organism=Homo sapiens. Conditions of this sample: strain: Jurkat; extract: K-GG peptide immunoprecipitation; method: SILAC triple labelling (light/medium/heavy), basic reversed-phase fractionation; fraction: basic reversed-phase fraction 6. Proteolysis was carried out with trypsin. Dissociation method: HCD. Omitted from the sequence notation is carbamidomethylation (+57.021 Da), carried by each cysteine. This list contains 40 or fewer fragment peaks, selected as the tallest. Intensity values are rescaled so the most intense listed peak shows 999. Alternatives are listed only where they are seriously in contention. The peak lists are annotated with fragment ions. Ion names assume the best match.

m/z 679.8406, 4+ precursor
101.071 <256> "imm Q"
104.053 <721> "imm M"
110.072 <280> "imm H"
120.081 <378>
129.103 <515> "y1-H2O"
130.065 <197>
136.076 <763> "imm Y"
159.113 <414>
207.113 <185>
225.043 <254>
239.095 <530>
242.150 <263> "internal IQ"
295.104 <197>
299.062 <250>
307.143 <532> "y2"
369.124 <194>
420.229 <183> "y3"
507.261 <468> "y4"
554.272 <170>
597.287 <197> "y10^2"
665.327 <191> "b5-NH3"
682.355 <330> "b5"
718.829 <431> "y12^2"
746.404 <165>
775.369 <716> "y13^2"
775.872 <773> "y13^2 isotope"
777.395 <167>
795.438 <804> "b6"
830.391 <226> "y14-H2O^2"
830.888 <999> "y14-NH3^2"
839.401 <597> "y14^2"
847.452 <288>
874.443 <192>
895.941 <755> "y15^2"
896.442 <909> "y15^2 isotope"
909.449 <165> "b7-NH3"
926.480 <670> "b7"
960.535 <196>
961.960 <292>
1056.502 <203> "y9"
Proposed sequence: LKYYNLMIQLDQHEGSYLSICK, probability 99%
PTMs: only the fixed ones
From protein: 26S proteasome non-ATPase regulatory subunit 12 (PSMD12, O00232)
Location: 224-245
Order taken from the database: L1-N5, D11-Q12, E14-L18, C21-K22